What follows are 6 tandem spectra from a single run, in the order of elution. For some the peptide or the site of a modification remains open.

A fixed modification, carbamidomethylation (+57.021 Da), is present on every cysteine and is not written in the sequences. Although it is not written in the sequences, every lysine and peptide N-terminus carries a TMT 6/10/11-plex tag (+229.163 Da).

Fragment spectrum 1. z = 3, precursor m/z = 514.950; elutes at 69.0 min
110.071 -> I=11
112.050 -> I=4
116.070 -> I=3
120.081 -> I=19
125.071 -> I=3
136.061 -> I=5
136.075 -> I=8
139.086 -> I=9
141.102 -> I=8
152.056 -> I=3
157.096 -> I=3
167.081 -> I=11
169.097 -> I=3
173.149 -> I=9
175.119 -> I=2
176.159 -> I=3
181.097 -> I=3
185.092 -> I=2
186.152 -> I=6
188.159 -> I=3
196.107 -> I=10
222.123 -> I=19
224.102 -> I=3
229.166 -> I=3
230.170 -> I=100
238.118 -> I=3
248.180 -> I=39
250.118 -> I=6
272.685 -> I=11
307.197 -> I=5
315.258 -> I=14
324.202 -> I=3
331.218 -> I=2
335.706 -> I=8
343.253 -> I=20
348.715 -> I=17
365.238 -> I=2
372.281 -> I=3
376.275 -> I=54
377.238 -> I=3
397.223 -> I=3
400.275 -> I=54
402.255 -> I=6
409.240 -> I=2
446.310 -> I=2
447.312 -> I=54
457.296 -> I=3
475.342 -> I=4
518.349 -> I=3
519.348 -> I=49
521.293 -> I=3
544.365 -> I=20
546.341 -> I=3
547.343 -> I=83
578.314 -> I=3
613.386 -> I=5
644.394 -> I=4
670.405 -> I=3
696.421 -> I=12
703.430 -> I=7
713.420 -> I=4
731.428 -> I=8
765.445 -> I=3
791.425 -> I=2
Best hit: IGFPSTS[+79.9663]PAK (good)
Calculated mass: 1541.8260 Da
Share of listed intensity explained: 69%
Source protein: CAP-Gly domain-containing linker protein 2 (CLIP2, Q9UDT6)
Explained peaks:
110.071 -> I=11 "unassigned"
112.050 -> I=4 "unassigned"
116.070 -> I=3 "unassigned"
120.081 -> I=19 "imm F"
125.071 -> I=3 "unassigned"
136.061 -> I=5 "unassigned"
136.075 -> I=8 "unassigned"
139.086 -> I=9 "unassigned"
141.102 -> I=8 "internal PA-CO"
152.056 -> I=3 "unassigned"
157.096 -> I=3 "internal PS-CO"
167.081 -> I=11 "internal PS-H2O"
169.097 -> I=3 "internal PA"
173.149 -> I=9 "unassigned"
175.119 -> I=2 "unassigned"
176.159 -> I=3 "unassigned"
181.097 -> I=3 "unassigned"
185.092 -> I=2 "internal PS"
186.152 -> I=6 "unassigned"
188.159 -> I=3 "unassigned"
196.107 -> I=10 "unassigned"
222.123 -> I=19 "unassigned"
224.102 -> I=3 "unassigned"
229.166 -> I=3 "unassigned"
230.170 -> I=100 "intact tag"
238.118 -> I=3 "unassigned"
248.180 -> I=39 "unassigned"
250.118 -> I=6 "unassigned"
272.685 -> I=11 "y3++"
307.197 -> I=5 "y4-H3PO4++"
315.258 -> I=14 "a1"
324.202 -> I=3 "unassigned"
331.218 -> I=2 "unassigned"
335.706 -> I=8 "unassigned"
343.253 -> I=20 "b1"
348.715 -> I=17 "unassigned"
365.238 -> I=2 "unassigned"
372.281 -> I=3 "a2"
376.275 -> I=54 "y1"
377.238 -> I=3 "unassigned"
397.223 -> I=3 "unassigned"
400.275 -> I=54 "b2"
402.255 -> I=6 "unassigned"
409.240 -> I=2 "unassigned"
446.310 -> I=2 "unassigned"
447.312 -> I=54 "y2"
457.296 -> I=3 "unassigned"
475.342 -> I=4 "unassigned"
518.349 -> I=3 "unassigned"
519.348 -> I=49 "a3"
521.293 -> I=3 "unassigned"
544.365 -> I=20 "y3"
546.341 -> I=3 "unassigned"
547.343 -> I=83 "b3"
578.314 -> I=3 "unassigned"
613.386 -> I=5 "y4-H3PO4"
644.394 -> I=4 "b4"
670.405 -> I=3 "unassigned"
696.421 -> I=12 "unassigned"
703.430 -> I=7 "a5"
713.420 -> I=4 "b5-H2O"
731.428 -> I=8 "b5"
765.445 -> I=3 "unassigned"
791.425 -> I=2 "unassigned"

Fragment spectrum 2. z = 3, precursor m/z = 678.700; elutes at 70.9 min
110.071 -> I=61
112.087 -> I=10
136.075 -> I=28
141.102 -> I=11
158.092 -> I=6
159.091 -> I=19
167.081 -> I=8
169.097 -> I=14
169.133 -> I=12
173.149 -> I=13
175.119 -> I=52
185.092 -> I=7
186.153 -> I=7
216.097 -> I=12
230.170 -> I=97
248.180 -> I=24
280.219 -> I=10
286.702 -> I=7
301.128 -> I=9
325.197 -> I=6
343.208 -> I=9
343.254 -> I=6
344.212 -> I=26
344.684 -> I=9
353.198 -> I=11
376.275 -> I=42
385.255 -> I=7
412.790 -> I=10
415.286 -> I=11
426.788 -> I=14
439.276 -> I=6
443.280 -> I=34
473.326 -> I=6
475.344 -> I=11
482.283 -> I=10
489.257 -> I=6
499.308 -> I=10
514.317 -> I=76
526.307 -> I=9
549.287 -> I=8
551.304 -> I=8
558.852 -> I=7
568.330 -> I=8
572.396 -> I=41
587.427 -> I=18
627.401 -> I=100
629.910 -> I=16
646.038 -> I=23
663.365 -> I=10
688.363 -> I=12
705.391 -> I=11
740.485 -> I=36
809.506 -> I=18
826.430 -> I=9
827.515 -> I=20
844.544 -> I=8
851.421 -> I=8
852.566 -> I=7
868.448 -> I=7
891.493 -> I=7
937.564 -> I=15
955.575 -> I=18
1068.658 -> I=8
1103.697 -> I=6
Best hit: NVALLSQLYHS[+79.9663]PARR (firm)
Calculated mass: 2033.0774 Da
Share of listed intensity explained: 65%
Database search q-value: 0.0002
Source protein: ELAV-like protein 1 (ELAVL1, Q15717)
Explained peaks:
110.071 -> I=61 "imm H"
112.087 -> I=10 "imm R-NH3"
136.075 -> I=28 "imm Y"
141.102 -> I=11 "internal PA-CO"
158.092 -> I=6 "y1-NH3"
159.091 -> I=19 "unassigned"
167.081 -> I=8 "unassigned"
169.097 -> I=14 "internal PA"
169.133 -> I=12 "unassigned"
173.149 -> I=13 "unassigned"
175.119 -> I=52 "y1"
185.092 -> I=7 "unassigned"
186.153 -> I=7 "unassigned"
216.097 -> I=12 "internal SQ"
230.170 -> I=97 "intact tag"
248.180 -> I=24 "unassigned"
280.219 -> I=10 "unassigned"
286.702 -> I=7 "unassigned"
301.128 -> I=9 "internal YH"
325.197 -> I=6 "internal PAR"
343.208 -> I=9 "unassigned"
343.254 -> I=6 "unassigned"
344.212 -> I=26 "b1"
344.684 -> I=9 "unassigned"
353.198 -> I=11 "y6-H3PO4++"
376.275 -> I=42 "unassigned"
385.255 -> I=7 "unassigned"
412.790 -> I=10 "unassigned"
415.286 -> I=11 "a2"
426.788 -> I=14 "unassigned"
439.276 -> I=6 "unassigned"
443.280 -> I=34 "b2"
473.326 -> I=6 "unassigned"
475.344 -> I=11 "unassigned"
482.283 -> I=10 "y4-NH3"
489.257 -> I=6 "unassigned"
499.308 -> I=10 "y4"
514.317 -> I=76 "b3"
526.307 -> I=9 "unassigned"
549.287 -> I=8 "unassigned"
551.304 -> I=8 "unassigned"
558.852 -> I=7 "unassigned"
568.330 -> I=8 "y5-H3PO4"
572.396 -> I=41 "unassigned"
587.427 -> I=18 "unassigned"
627.401 -> I=100 "b4"
629.910 -> I=16 "unassigned"
646.038 -> I=23 "p-H3PO4+++"
663.365 -> I=10 "unassigned"
688.363 -> I=12 "unassigned"
705.391 -> I=11 "y6-H3PO4"
740.485 -> I=36 "b5"
809.506 -> I=18 "b6-H2O"
826.430 -> I=9 "unassigned"
827.515 -> I=20 "b6"
844.544 -> I=8 "unassigned"
851.421 -> I=8 "unassigned"
852.566 -> I=7 "unassigned"
868.448 -> I=7 "y7-H3PO4"
891.493 -> I=7 "unassigned"
937.564 -> I=15 "b7-H2O"
955.575 -> I=18 "b7"
1068.658 -> I=8 "b8"
1103.697 -> I=6 "unassigned"

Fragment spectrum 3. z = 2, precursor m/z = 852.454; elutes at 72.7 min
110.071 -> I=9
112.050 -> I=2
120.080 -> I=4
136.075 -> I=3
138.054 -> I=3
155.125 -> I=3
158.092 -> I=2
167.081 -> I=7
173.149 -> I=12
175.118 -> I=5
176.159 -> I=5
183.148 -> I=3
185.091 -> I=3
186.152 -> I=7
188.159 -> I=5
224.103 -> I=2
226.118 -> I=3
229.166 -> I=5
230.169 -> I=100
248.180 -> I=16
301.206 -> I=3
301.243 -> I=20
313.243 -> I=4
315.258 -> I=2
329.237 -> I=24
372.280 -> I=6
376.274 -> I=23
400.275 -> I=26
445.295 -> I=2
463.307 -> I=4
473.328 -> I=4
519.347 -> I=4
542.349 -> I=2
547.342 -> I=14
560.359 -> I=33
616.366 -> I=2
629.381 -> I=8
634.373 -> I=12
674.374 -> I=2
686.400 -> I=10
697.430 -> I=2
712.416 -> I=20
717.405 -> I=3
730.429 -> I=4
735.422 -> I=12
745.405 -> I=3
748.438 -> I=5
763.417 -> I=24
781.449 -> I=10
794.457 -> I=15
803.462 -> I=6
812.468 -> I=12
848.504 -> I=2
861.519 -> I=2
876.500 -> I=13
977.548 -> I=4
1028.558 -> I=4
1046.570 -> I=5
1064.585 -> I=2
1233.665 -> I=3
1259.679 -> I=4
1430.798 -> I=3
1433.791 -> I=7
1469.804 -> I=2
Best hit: VAFSEITS[+79.9663]PSK (firm)
Calculated mass: 1702.8948 Da
Share of listed intensity explained: 64%
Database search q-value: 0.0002
Source protein: Origin recognition complex subunit 1 (ORC1, Q13415)
Explained peaks:
110.071 -> I=9 "unassigned"
112.050 -> I=2 "unassigned"
120.080 -> I=4 "imm F"
136.075 -> I=3 "unassigned"
138.054 -> I=3 "unassigned"
155.125 -> I=3 "unassigned"
158.092 -> I=2 "unassigned"
167.081 -> I=7 "internal PS-H2O"
173.149 -> I=12 "unassigned"
175.118 -> I=5 "unassigned"
176.159 -> I=5 "unassigned"
183.148 -> I=3 "unassigned"
185.091 -> I=3 "internal PS"
186.152 -> I=7 "unassigned"
188.159 -> I=5 "unassigned"
224.103 -> I=2 "unassigned"
226.118 -> I=3 "unassigned"
229.166 -> I=5 "unassigned"
230.169 -> I=100 "intact tag"
248.180 -> I=16 "unassigned"
301.206 -> I=3 "unassigned"
301.243 -> I=20 "a1"
313.243 -> I=4 "unassigned"
315.258 -> I=2 "unassigned"
329.237 -> I=24 "b1"
372.280 -> I=6 "a2"
376.274 -> I=23 "y1"
400.275 -> I=26 "b2"
445.295 -> I=2 "y2-H2O"
463.307 -> I=4 "y2"
473.328 -> I=4 "unassigned"
519.347 -> I=4 "a3"
542.349 -> I=2 "y3-H2O"
547.342 -> I=14 "b3"
560.359 -> I=33 "y3"
616.366 -> I=2 "b4-H2O"
629.381 -> I=8 "y4-H3PO4"
634.373 -> I=12 "b4"
674.374 -> I=2 "unassigned"
686.400 -> I=10 "unassigned"
697.430 -> I=2 "unassigned"
712.416 -> I=20 "unassigned"
717.405 -> I=3 "unassigned"
730.429 -> I=4 "y5-H3PO4"
735.422 -> I=12 "a5"
745.405 -> I=3 "b5-H2O"
748.438 -> I=5 "unassigned"
763.417 -> I=24 "b5"
781.449 -> I=10 "unassigned"
794.457 -> I=15 "unassigned"
803.462 -> I=6 "p-H3PO4++"
812.468 -> I=12 "unassigned"
848.504 -> I=2 "a6"
861.519 -> I=2 "unassigned"
876.500 -> I=13 "b6"
977.548 -> I=4 "b7"
1028.558 -> I=4 "unassigned"
1046.570 -> I=5 "b8-H3PO4"
1064.585 -> I=2 "unassigned"
1233.665 -> I=3 "unassigned"
1259.679 -> I=4 "unassigned"
1430.798 -> I=3 "unassigned"
1433.791 -> I=7 "unassigned"
1469.804 -> I=2 "unassigned"

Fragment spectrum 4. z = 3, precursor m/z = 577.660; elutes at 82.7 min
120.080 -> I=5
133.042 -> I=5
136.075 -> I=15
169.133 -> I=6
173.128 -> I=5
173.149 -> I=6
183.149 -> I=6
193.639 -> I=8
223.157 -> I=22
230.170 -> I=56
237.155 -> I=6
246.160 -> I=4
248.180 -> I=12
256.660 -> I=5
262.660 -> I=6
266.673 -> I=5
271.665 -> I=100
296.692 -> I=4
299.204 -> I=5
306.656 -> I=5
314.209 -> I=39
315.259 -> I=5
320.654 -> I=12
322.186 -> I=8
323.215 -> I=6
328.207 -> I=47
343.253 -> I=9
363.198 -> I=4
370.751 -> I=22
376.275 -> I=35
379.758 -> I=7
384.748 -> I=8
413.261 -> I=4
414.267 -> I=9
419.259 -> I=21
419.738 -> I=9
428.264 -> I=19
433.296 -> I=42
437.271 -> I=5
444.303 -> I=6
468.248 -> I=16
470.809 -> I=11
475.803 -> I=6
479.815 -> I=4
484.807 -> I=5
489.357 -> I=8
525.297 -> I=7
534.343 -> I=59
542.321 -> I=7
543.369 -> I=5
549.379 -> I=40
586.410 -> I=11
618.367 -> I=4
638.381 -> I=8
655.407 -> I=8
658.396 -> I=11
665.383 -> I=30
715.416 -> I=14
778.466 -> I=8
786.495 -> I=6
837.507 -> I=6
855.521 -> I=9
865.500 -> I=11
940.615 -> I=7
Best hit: RSS[+79.9663]LLSLMTGK (good) / RS[+79.9663]SLLSLMTGK (speculative)
Calculated mass: 1729.9567 Da
Share of listed intensity explained: 54%
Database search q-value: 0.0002
Source protein: Rab11 family-interacting protein 1 (RAB11FIP1, Q6WKZ4)
Explained peaks, assuming the first:
120.080 -> I=5 "unassigned"
133.042 -> I=5 "unassigned"
136.075 -> I=15 "unassigned"
169.133 -> I=6 "unassigned"
173.128 -> I=5 "unassigned"
173.149 -> I=6 "unassigned"
183.149 -> I=6 "unassigned"
193.639 -> I=8 "b1++"
223.157 -> I=22 "unassigned"
230.170 -> I=56 "intact tag"
237.155 -> I=6 "b2++"
246.160 -> I=4 "unassigned"
248.180 -> I=12 "unassigned"
256.660 -> I=5 "unassigned"
262.660 -> I=6 "unassigned"
266.673 -> I=5 "unassigned"
271.665 -> I=100 "b3-H3PO4++"
296.692 -> I=4 "unassigned"
299.204 -> I=5 "unassigned"
306.656 -> I=5 "unassigned"
314.209 -> I=39 "unassigned"
315.259 -> I=5 "unassigned"
320.654 -> I=12 "b3++"
322.186 -> I=8 "unassigned"
323.215 -> I=6 "unassigned"
328.207 -> I=47 "b4-H3PO4++"
343.253 -> I=9 "unassigned"
363.198 -> I=4 "unassigned"
370.751 -> I=22 "unassigned"
376.275 -> I=35 "y1"
379.758 -> I=7 "unassigned"
384.748 -> I=8 "b5-H3PO4++"
413.261 -> I=4 "unassigned"
414.267 -> I=9 "unassigned"
419.259 -> I=21 "unassigned"
419.738 -> I=9 "unassigned"
428.264 -> I=19 "b6-H3PO4++"
433.296 -> I=42 "y2"
437.271 -> I=5 "unassigned"
444.303 -> I=6 "unassigned"
468.248 -> I=16 "b6-H2O++"
470.809 -> I=11 "unassigned"
475.803 -> I=6 "unassigned"
479.815 -> I=4 "unassigned"
484.807 -> I=5 "b7-H3PO4++"
489.357 -> I=8 "unassigned"
525.297 -> I=7 "unassigned"
534.343 -> I=59 "y3"
542.321 -> I=7 "b3-H3PO4"
543.369 -> I=5 "unassigned"
549.379 -> I=40 "unassigned"
586.410 -> I=11 "unassigned"
618.367 -> I=4 "unassigned"
638.381 -> I=8 "unassigned"
655.407 -> I=8 "b4-H3PO4"
658.396 -> I=11 "unassigned"
665.383 -> I=30 "y4"
715.416 -> I=14 "unassigned"
778.466 -> I=8 "y5"
786.495 -> I=6 "unassigned"
837.507 -> I=6 "unassigned"
855.521 -> I=9 "b6-H3PO4"
865.500 -> I=11 "y6"
940.615 -> I=7 "unassigned"

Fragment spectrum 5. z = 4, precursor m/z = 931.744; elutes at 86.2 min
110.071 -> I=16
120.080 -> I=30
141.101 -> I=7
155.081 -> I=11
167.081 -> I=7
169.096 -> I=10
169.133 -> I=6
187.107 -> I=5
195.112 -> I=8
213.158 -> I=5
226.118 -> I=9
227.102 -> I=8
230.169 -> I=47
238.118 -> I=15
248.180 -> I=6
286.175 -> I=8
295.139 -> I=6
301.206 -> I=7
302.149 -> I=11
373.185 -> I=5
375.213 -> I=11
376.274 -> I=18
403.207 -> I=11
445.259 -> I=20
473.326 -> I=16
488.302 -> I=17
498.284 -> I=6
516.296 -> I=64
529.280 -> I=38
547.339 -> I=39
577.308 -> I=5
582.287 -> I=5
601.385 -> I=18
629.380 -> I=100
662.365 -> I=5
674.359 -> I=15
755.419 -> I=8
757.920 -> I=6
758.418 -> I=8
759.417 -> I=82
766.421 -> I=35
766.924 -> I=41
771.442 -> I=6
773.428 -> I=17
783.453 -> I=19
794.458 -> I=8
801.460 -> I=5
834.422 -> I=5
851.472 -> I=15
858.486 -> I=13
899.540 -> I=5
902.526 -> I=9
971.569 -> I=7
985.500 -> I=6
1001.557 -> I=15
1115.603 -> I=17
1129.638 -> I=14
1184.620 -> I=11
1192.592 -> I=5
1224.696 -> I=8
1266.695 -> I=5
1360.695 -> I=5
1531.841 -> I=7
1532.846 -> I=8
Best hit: AGSALPGFANS[+79.9663]PAGSTSVVLVPPAHGTLVPDGNK (fair) / AGSALPGFANSPAGS[+79.9663]TSVVLVPPAHGTLVPDGNK (speculative) / AGSALPGFANSPAGSTS[+79.9663]VVLVPPAHGTLVPDGNK (speculative) / AGSALPGFANSPAGST[+79.9663]SVVLVPPAHGTLVPDGNK (speculative)
Source protein: Protein transport protein Sec16A (SEC16A, O15027)
Explained peaks, assuming the first:
110.071 -> I=16 "imm H"
120.080 -> I=30 "imm F"
141.101 -> I=7 "internal PA-CO"
155.081 -> I=11 "internal PG"
167.081 -> I=7 "unassigned"
169.096 -> I=10 "internal PA"
169.133 -> I=6 "unassigned"
187.107 -> I=5 "internal SV"
195.112 -> I=8 "internal PP"
213.158 -> I=5 "internal VL"
226.118 -> I=9 "internal PAG"
227.102 -> I=8 "unassigned"
230.169 -> I=47 "intact tag"
238.118 -> I=15 "unassigned"
248.180 -> I=6 "unassigned"
286.175 -> I=8 "internal SVV"
295.139 -> I=6 "unassigned"
301.206 -> I=7 "b1"
302.149 -> I=11 "internal PGF"
373.185 -> I=5 "internal PGFA"
375.213 -> I=11 "unassigned"
376.274 -> I=18 "y1"
403.207 -> I=11 "internal PPAH"
445.259 -> I=20 "b3"
473.326 -> I=16 "unassigned"
488.302 -> I=17 "a4"
498.284 -> I=6 "b4-H2O"
516.296 -> I=64 "b4"
529.280 -> I=38 "unassigned"
547.339 -> I=39 "y3"
577.308 -> I=5 "internal PAHGTL"
582.287 -> I=5 "unassigned"
601.385 -> I=18 "a5"
629.380 -> I=100 "b5"
662.365 -> I=5 "y4"
674.359 -> I=15 "unassigned"
755.419 -> I=8 "unassigned"
757.920 -> I=6 "unassigned"
758.418 -> I=8 "unassigned"
759.417 -> I=82 "y5"
766.421 -> I=35 "y13++"
766.924 -> I=41 "y13++ isotope"
771.442 -> I=6 "unassigned"
773.428 -> I=17 "unassigned"
783.453 -> I=19 "b7"
794.458 -> I=8 "unassigned"
801.460 -> I=5 "unassigned"
834.422 -> I=5 "unassigned"
851.472 -> I=15 "unassigned"
858.486 -> I=13 "y6"
899.540 -> I=5 "unassigned"
902.526 -> I=9 "unassigned"
971.569 -> I=7 "y7"
985.500 -> I=6 "unassigned"
1001.557 -> I=15 "b9"
1115.603 -> I=17 "b10"
1129.638 -> I=14 "y9"
1184.620 -> I=11 "b11-H3PO4"
1192.592 -> I=5 "unassigned"
1224.696 -> I=8 "unassigned"
1266.695 -> I=5 "y10"
1360.695 -> I=5 "unassigned"
1531.841 -> I=7 "y13"
1532.846 -> I=8 "y13 isotope"

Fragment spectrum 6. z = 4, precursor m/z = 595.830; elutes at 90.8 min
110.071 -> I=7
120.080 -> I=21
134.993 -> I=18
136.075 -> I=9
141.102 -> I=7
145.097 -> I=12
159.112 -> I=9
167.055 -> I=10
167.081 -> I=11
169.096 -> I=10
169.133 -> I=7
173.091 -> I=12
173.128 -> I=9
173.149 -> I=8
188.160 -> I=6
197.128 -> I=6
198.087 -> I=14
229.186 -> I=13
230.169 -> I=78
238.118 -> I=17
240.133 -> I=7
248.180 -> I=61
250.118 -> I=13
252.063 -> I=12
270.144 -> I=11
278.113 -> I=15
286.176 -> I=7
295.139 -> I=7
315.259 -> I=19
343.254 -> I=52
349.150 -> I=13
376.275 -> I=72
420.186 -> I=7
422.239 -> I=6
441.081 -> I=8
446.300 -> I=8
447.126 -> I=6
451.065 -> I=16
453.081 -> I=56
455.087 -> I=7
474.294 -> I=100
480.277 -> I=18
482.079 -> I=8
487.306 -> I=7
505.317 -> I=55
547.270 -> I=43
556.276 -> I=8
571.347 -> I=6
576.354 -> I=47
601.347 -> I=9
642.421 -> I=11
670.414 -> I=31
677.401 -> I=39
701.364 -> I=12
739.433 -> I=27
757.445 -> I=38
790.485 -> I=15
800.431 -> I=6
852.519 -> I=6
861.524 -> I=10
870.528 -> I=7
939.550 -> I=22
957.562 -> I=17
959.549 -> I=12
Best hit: LMPVSLSVQS[+79.9663]PAALTAEK (good)
Calculated mass: 2379.2890 Da
Share of listed intensity explained: 59%
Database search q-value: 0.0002
Source protein: Protein HIRA (HIRA, P54198)
Explained peaks:
110.071 -> I=7 "unassigned"
120.080 -> I=21 "unassigned"
134.993 -> I=18 "unassigned"
136.075 -> I=9 "unassigned"
141.102 -> I=7 "internal PA-CO"
145.097 -> I=12 "internal TA-CO"
159.112 -> I=9 "unassigned"
167.055 -> I=10 "unassigned"
167.081 -> I=11 "unassigned"
169.096 -> I=10 "internal PA"
169.133 -> I=7 "internal PV-CO"
173.091 -> I=12 "internal TA"
173.128 -> I=9 "unassigned"
173.149 -> I=8 "unassigned"
188.160 -> I=6 "unassigned"
197.128 -> I=6 "internal PV"
198.087 -> I=14 "unassigned"
229.186 -> I=13 "unassigned"
230.169 -> I=78 "intact tag"
238.118 -> I=17 "unassigned"
240.133 -> I=7 "internal PAA"
248.180 -> I=61 "unassigned"
250.118 -> I=13 "unassigned"
252.063 -> I=12 "unassigned"
270.144 -> I=11 "unassigned"
278.113 -> I=15 "unassigned"
286.176 -> I=7 "internal ALT"
295.139 -> I=7 "unassigned"
315.259 -> I=19 "a1"
343.254 -> I=52 "b1"
349.150 -> I=13 "unassigned"
376.275 -> I=72 "y1"
420.186 -> I=7 "unassigned"
422.239 -> I=6 "unassigned"
441.081 -> I=8 "unassigned"
446.300 -> I=8 "a2"
447.126 -> I=6 "unassigned"
451.065 -> I=16 "unassigned"
453.081 -> I=56 "unassigned"
455.087 -> I=7 "unassigned"
474.294 -> I=100 "b2"
480.277 -> I=18 "unassigned"
482.079 -> I=8 "unassigned"
487.306 -> I=7 "y2-H2O"
505.317 -> I=55 "y2"
547.270 -> I=43 "unassigned"
556.276 -> I=8 "unassigned"
571.347 -> I=6 "b3"
576.354 -> I=47 "y3"
601.347 -> I=9 "unassigned"
642.421 -> I=11 "a4"
670.414 -> I=31 "b4"
677.401 -> I=39 "y4"
701.364 -> I=12 "unassigned"
739.433 -> I=27 "b5-H2O"
757.445 -> I=38 "b5"
790.485 -> I=15 "y5"
800.431 -> I=6 "unassigned"
852.519 -> I=6 "b6-H2O"
861.524 -> I=10 "y6"
870.528 -> I=7 "b6"
939.550 -> I=22 "b7-H2O"
957.562 -> I=17 "b7"
959.549 -> I=12 "unassigned"

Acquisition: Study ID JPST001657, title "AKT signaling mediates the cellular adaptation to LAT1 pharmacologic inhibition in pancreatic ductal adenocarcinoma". Material from Homo sapiens was analysed. The study asks how pancreatic cancer cells adapt to pharmacologic inhibition of the amino acid transporter LAT1. MIA PaCa-2 cells were treated with the LAT1 inhibitor JPH203, and a second experiment combined it with the AKT inhibitor MK-2206. Each experiment is one TMT-multiplexed set: the phosphoproteomics set was enriched by IMAC and run as several fractions, and the combination set was run as two runs. The digesting enzyme was trypsin. Spectra from Q Exactive.